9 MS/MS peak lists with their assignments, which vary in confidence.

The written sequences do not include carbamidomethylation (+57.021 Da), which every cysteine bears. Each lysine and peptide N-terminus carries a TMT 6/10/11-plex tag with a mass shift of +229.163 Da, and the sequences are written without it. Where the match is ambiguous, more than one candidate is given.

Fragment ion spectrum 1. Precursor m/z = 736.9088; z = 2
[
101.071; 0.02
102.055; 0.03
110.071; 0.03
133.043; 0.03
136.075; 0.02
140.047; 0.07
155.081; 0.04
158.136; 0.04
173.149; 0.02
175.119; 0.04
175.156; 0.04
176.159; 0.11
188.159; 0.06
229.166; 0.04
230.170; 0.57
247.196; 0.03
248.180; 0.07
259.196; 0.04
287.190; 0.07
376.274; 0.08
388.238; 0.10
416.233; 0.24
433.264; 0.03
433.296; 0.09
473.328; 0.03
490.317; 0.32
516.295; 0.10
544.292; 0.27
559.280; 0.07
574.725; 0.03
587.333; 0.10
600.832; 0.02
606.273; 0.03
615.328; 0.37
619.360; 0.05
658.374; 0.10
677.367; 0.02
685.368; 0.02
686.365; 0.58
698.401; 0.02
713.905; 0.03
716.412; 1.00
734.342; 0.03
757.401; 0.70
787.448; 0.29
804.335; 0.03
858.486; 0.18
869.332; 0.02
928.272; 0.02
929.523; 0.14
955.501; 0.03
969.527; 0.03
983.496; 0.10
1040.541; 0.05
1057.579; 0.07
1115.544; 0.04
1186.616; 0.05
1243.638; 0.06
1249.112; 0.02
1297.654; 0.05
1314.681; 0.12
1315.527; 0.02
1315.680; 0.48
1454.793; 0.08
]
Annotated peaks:
imm(Q): 101.071
imm(E): 102.055
intact tag: 230.170
a(1): 259.196
b(1): 287.190
y(1): 376.274
a(2): 388.238
b(2): 416.233
y(2): 433.296
y(3): 490.317
a(3): 516.295
b(3): 544.292
a(4): 587.333
b(4): 615.328
y(4): 619.360
a(5): 658.374
b(5): 686.365
y(5)-H2O: 698.401
y(5): 716.412
b(6): 757.401
y(6): 787.448
y(7): 858.486
y(8): 929.523
a(8): 955.501
b(8): 983.496
y(9): 1057.579
y(10): 1186.616
Match: GEQAAAPEGGK
Estimated probability: 99%
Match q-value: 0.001; From protein: Sodium/potassium-transporting ATPase subunit alpha (NEMVEDRAFT_v1g186331, A7S6M1); Neutral mass: 1471.803 Da

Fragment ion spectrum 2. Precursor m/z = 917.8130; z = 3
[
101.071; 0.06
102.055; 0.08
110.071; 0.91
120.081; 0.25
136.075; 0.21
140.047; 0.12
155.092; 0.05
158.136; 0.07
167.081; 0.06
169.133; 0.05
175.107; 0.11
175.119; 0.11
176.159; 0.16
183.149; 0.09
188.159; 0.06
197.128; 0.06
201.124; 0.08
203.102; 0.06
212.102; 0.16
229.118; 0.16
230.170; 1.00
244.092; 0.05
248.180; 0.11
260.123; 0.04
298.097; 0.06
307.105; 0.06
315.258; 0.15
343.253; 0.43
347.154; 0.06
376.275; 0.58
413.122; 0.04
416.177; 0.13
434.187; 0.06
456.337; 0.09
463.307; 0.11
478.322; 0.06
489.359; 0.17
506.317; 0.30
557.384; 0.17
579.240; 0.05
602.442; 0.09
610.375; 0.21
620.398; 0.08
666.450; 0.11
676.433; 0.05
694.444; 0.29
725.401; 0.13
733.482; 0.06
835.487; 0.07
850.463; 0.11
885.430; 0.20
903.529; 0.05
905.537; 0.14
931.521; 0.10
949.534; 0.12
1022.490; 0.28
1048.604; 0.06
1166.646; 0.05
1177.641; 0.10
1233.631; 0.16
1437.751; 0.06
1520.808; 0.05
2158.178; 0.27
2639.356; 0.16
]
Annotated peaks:
imm(E): 102.055
imm(H): 110.071
imm(F): 120.081
imm(Y): 136.075
internal VE-CO: 201.124
internal NP: 212.102
internal VE: 229.118
intact tag: 230.170
internal EN: 244.092
internal HC: 298.097
a(1): 315.258
b(1): 343.253
y(1): 376.275
internal HCD: 413.122
y(2): 463.307
a(2): 478.322
b(2): 506.317
y(3): 610.375
y(4): 725.401
b(5): 850.463
y(5): 885.430
b(6)-H2O: 931.521
b(6): 949.534
y(6): 1022.490
b(7): 1048.604
b(8): 1177.641
Match: LYPW(kyn)GVVEVENPIHCDFSK
Estimated probability: 85%
Competing matches: other (15%)
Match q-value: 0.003; From protein: Septin-type G domain-containing protein (NEMVEDRAFT_v1g130720, A7ST61); Neutral mass: 2750.417 Da

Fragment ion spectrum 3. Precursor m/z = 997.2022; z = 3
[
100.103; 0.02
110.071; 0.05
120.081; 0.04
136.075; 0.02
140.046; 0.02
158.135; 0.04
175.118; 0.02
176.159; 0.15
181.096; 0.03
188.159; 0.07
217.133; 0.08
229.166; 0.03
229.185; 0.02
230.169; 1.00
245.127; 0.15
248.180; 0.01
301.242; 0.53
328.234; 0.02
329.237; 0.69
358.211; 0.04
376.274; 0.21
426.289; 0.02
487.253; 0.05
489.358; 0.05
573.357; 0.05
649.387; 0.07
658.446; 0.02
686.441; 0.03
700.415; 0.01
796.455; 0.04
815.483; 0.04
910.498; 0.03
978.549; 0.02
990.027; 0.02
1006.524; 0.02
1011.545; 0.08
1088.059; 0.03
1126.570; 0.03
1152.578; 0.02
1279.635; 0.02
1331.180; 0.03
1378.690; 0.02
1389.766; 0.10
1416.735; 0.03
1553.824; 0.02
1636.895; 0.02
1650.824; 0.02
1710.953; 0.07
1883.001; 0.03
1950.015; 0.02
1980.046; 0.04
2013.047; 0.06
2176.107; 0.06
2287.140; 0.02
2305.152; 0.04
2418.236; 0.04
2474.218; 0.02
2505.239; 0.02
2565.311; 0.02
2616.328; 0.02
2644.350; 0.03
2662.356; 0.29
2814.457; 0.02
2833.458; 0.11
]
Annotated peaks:
imm(F): 120.081
imm(Y): 136.075
internal PF-CO: 217.133
intact tag: 230.169
internal PF: 245.127
a(1): 301.242
b(1): 329.237
internal PFI: 358.211
y(1): 376.274
b(2): 426.289
internal PFIE: 487.253
y(2): 489.358
b(3): 573.357
y(3): 649.387
a(4): 658.446
b(4): 686.441
internal DKVQ: 700.415
y(4): 796.455
b(5): 815.483
y(5): 910.498
b(6): 978.549
b(13)^2+: 990.027
y(13)^2+: 1006.524
y(6): 1011.545
y(14)^2+: 1088.059
y(7): 1126.570
y(15)^2+: 1152.578
b(9): 1279.635
y(18)^2+: 1331.180
b(10): 1636.895
y(10): 1710.953
y(12): 1883.001
b(15)-H2O: 2176.107
y(15)-NH3: 2287.140
Match: VPFIEYQ(deam)GDKVQDTNFCIK
Estimated probability: 98%
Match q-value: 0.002; From protein: Failed axon connections homolog (NEMVEDRAFT_v1g98829, A7RZI7); Neutral mass: 2988.585 Da

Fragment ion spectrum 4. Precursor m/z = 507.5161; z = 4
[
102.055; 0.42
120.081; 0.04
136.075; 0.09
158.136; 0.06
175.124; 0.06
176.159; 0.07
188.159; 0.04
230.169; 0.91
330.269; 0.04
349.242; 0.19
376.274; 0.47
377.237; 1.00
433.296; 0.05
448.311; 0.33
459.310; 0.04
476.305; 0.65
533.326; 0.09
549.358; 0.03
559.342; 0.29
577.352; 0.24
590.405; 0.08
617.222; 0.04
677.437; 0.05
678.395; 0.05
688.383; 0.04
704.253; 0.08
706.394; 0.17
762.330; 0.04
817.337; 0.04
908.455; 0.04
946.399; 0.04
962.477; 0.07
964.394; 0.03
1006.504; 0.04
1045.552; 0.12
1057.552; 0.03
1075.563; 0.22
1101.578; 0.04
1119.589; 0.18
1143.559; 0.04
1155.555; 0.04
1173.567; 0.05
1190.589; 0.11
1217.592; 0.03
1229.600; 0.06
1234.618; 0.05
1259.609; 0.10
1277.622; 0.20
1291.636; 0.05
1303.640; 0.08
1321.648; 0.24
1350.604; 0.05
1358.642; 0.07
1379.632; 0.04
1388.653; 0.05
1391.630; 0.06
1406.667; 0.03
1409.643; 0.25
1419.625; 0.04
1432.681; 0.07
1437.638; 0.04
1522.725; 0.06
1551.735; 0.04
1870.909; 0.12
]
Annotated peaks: none made
Match: unknown
Neutral mass: 2026.035 Da

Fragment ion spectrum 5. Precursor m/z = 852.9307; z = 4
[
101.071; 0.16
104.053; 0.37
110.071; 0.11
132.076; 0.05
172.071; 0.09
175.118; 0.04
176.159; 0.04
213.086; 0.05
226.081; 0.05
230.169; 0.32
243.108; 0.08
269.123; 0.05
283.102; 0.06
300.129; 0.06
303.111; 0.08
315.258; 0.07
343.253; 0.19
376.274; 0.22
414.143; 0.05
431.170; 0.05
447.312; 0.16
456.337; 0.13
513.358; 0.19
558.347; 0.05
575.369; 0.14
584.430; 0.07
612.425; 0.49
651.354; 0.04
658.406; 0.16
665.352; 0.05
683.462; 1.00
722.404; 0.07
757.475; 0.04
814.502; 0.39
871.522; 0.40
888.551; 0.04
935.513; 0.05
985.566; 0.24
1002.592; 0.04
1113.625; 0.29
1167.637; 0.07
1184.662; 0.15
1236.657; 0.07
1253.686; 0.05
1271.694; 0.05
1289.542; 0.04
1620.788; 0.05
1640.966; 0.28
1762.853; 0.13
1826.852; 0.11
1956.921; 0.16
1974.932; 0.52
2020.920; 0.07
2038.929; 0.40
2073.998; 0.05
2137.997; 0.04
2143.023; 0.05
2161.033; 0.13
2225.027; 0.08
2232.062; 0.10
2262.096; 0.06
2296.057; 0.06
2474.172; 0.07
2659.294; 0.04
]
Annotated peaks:
imm(Q): 101.071
imm(M): 104.053
internal GN: 172.071
internal PD: 213.086
intact tag: 230.169
internal NQ: 243.108
internal GNP: 269.123
internal GNQ: 300.129
internal MGN: 303.111
a(1): 315.258
b(1): 343.253
y(1): 376.274
internal MGNQ: 431.170
y(2): 447.312
b(2): 456.337
b(3): 513.358
y(3)-NH3: 558.347
y(3): 575.369
a(4): 584.430
b(4): 612.425
y(4)-CH4SO: 658.406
b(5): 683.462
y(4): 722.404
y(5)-CH4SO: 757.475
b(6): 814.502
b(7): 871.522
y(6): 935.513
b(8): 985.566
b(9): 1113.625
b(10)-NH3: 1167.637
b(10): 1184.662
b(11)-H2O: 1253.686
b(11): 1271.694
b(14): 1620.788
y(17)-CH4SO: 1974.932
y(17)-H2O: 2020.920
y(17): 2038.929
b(19)-NH3: 2073.998
y(18): 2137.997
y(19)-CH4SO: 2161.033
y(19): 2225.027
b(21): 2262.096
y(20): 2296.057
b(23): 2474.172
Match: IIGVAMGNQASVPDLQAASGNPDNVM(ox)QAK + a potassium ion in place of a proton (+37.956 Da) (site open)
Estimated probability: 90%
From protein: VWFA domain-containing protein (NEMVEDRAFT_v1g207953, A7S7E3); Neutral mass: 3407.694 Da

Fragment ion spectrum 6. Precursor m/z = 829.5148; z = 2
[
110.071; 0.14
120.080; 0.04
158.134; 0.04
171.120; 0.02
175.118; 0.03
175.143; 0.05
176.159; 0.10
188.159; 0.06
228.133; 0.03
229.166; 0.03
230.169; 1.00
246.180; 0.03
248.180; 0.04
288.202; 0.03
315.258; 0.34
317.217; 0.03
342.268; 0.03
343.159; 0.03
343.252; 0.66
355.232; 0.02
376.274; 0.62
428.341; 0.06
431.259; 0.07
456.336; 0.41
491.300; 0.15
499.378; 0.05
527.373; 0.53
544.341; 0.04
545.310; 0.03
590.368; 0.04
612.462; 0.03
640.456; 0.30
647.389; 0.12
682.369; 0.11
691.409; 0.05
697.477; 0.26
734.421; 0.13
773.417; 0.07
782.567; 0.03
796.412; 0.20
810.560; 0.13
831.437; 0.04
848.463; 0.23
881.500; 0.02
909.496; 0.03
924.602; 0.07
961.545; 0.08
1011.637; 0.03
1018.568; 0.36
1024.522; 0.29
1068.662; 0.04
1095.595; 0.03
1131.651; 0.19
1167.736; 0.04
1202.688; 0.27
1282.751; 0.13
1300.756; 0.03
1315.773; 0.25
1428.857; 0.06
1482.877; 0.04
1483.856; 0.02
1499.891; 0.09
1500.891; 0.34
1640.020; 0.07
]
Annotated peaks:
internal IN: 228.133
intact tag: 230.169
a(1): 315.258
b(1): 343.252
internal IALG: 355.232
y(1): 376.274
a(2): 428.341
b(2): 456.336
y(2): 491.300
a(3): 499.378
b(3): 527.373
y(3): 590.368
a(4): 612.462
b(4): 640.456
y(4): 647.389
b(5): 697.477
y(5): 734.421
a(6): 782.567
b(6): 810.560
y(6)-NH3: 831.437
y(6): 848.463
b(7): 924.602
y(7): 961.545
b(8): 1011.637
y(8): 1018.568
b(9): 1068.662
y(9): 1131.651
y(10): 1202.688
b(11): 1282.751
y(11): 1315.773
Match: IIALGINSGVDK
Estimated probability: 99%
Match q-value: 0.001; From protein: Uncharacterized protein (NEMVEDRAFT_v1g207976, A7S7G8); Neutral mass: 1657.015 Da

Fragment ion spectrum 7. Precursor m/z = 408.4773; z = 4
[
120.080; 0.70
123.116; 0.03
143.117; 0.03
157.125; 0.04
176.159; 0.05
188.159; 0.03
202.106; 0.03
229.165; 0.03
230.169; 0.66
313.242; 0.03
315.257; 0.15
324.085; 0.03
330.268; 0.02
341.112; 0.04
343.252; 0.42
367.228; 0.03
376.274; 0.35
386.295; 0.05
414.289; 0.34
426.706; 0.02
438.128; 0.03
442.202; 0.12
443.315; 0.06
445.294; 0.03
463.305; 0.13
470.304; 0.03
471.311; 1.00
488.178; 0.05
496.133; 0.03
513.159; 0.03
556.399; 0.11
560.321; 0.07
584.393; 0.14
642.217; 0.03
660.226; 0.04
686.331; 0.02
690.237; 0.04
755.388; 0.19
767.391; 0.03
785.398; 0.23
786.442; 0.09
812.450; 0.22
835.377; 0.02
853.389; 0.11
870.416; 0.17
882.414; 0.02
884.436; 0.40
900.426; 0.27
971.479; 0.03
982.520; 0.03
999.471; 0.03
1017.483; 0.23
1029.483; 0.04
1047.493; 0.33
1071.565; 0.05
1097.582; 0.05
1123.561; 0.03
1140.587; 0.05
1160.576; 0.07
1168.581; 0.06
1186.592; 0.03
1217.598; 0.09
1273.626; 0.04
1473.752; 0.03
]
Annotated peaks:
imm(F): 120.080
intact tag: 230.169
a(1): 315.257
internal D(ca)VA: 324.085
b(1): 343.252
y(1): 376.274
a(2): 386.295
b(2): 414.289
internal D(ca)VAN: 438.128
y(6)-NH3^2+: 442.202
a(3): 443.315
y(2)-H2O: 445.294
y(2): 463.305
b(3): 471.311
a(4): 556.399
y(3)-NH3: 560.321
b(4): 584.393
y(6)-H2O: 882.414
b(6): 884.436
y(6): 900.426
y(7)-H2O: 1029.483
y(7): 1047.493
a(9): 1140.587
y(8): 1160.576
b(9): 1168.581
y(9): 1217.598
Match: LAGLFDVANSK and a calcium ion in place of two protons (+37.947 Da), position not fixed by the fragments
Estimated probability: 90%
From protein: Uncharacterized protein (NEMVEDRAFT_v1g207295, A7S5X4); Neutral mass: 1629.880 Da

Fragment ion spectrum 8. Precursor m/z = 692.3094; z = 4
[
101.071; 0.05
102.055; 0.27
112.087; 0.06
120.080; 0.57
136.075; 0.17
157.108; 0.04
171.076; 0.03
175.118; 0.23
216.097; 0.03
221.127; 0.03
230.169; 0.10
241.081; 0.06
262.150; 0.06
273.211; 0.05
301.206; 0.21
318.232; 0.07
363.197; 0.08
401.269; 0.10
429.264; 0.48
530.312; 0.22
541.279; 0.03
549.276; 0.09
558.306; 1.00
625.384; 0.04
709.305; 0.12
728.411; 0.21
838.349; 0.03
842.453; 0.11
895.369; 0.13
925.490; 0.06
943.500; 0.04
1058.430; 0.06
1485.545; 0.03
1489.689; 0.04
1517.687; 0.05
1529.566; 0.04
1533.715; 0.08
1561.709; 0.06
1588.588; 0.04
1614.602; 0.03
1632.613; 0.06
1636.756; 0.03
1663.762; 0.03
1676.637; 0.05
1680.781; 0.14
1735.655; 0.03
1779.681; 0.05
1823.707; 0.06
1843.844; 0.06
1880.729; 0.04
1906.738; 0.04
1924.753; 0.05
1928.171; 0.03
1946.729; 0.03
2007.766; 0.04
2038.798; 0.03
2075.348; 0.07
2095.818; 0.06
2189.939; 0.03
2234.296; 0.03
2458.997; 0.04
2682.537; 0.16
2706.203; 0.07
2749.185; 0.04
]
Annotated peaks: none made
Match: unknown
Neutral mass: 2765.208 Da

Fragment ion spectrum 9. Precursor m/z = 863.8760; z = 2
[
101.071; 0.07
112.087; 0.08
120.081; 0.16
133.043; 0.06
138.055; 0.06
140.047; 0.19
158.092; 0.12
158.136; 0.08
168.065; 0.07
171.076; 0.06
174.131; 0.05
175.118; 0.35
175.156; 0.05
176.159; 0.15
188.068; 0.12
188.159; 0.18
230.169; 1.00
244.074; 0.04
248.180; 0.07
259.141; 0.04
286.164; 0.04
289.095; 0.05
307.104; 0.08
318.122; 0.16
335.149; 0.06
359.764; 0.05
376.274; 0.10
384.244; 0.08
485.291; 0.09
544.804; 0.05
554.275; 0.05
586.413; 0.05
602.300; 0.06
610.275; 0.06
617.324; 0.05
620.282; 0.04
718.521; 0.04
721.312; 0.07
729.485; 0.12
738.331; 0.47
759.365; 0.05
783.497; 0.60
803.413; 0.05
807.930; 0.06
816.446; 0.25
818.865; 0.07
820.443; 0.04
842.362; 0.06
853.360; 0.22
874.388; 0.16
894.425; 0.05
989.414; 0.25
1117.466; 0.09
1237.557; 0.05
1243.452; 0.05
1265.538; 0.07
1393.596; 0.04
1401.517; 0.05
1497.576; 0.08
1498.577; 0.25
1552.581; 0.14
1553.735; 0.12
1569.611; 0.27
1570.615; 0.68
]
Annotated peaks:
imm(Q): 101.071
imm(R-NH3): 112.087
imm(F): 120.081
imm(C(cam)): 133.043
y(1)-NH3: 158.092
y(1): 175.118
intact tag: 230.169
y(2)-NH3: 318.122
y(2): 335.149
b(2): 384.244
b(3): 485.291
y(4): 610.275
y(5)-NH3: 721.312
y(5): 738.331
b(5): 759.365
y(6): 853.360
b(6): 874.388
b(7): 989.414
b(8): 1117.466
Match: PGTCNDDQFQCR
Estimated probability: 99%
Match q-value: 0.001; From protein: MAM and LDL-receptor class A domain-containing protein (NEMVEDRAFT_v1g239043, A7RL31); Neutral mass: 1725.737 Da

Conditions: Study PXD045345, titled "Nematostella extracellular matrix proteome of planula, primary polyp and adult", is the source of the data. Organism(s): Nematostella vectensis. The protease here was trypsin. The data come from Q Exactive.